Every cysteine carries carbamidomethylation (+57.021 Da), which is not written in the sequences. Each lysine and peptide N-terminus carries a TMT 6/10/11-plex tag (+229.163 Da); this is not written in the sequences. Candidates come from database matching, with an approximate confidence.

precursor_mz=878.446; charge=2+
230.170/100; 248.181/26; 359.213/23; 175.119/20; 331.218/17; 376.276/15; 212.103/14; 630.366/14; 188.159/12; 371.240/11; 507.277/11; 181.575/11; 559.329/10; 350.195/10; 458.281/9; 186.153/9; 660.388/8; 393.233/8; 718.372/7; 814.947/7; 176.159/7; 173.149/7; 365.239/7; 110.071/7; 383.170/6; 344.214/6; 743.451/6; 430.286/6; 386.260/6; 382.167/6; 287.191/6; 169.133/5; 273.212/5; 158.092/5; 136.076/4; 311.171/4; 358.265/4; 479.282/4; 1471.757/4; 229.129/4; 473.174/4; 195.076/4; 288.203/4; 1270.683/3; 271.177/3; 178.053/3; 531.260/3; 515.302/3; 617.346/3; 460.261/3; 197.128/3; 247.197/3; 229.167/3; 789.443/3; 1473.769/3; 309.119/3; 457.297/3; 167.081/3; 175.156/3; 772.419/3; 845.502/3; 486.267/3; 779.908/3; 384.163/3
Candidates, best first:
1. EVTALTSQM[+15.9949]DM[+15.9949]LR [confident, 99%]
Elemental formula: C69[13C]4H127N18[15N]O26S2 | Calculated mass: 1754.8746 Da | Share of listed intensity explained: 44% | Backbone bonds with an ion: 7 of 12 | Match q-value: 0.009 | Observed mass: 1754.877 Da
Matched peaks:
230.170/100 (tag ion); 248.181/26 (?); 359.213/23 (b1); 175.119/20 (y1); 331.218/17 (a1); 376.276/15 (?); 212.103/14 (?); 630.366/14 (b4); 188.159/12 (?); 371.240/11 (y3-CH4SO); 507.277/11 (?); 181.575/11 (?); 559.329/10 (b3); 350.195/10 (?); 458.281/9 (b2); 186.153/9 (?); 660.388/8 (?); 393.233/8 (?); 718.372/7 (?); 814.947/7 (?); 176.159/7 (?); 173.149/7 (?); 365.239/7 (?); 110.071/7 (?); 383.170/6 (?); 344.214/6 (?); 743.451/6 (b5); 430.286/6 (a2); 386.260/6 (?); 382.167/6 (?); 287.191/6 (?); 169.133/5 (?); 273.212/5 (?); 158.092/5 (y1-NH3); 136.076/4 (?); 311.171/4 (?); 358.265/4 (?); 479.282/4 (?); 1471.757/4 (?); 229.129/4 (?); 473.174/4 (?); 195.076/4 (?); 288.203/4 (y2); 1270.683/3 (?); 271.177/3 (y2-NH3); 178.053/3 (?); 531.260/3 (?); 515.302/3 (?); 617.346/3 (?); 460.261/3 (?); 197.128/3 (?); 247.197/3 (?); 229.167/3 (?); 789.443/3 (?); 1473.769/3 (?); 309.119/3 (?); 457.297/3 (?); 167.081/3 (?); 175.156/3 (?); 772.419/3 (?); 845.502/3 (?); 486.267/3 (y4-CH4SO); 779.908/3 (?); 384.163/3 (?)

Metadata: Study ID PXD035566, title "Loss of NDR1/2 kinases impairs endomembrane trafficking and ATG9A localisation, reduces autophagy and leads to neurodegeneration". The analysed material came from Mus musculus. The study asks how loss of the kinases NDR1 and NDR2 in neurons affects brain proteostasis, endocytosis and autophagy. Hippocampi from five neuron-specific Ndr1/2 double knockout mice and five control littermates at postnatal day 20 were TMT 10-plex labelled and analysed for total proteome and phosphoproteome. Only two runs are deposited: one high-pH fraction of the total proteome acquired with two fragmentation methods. Digestion protease: trypsin. Recorded with HCD fragmentation (instrument: Orbitrap Eclipse).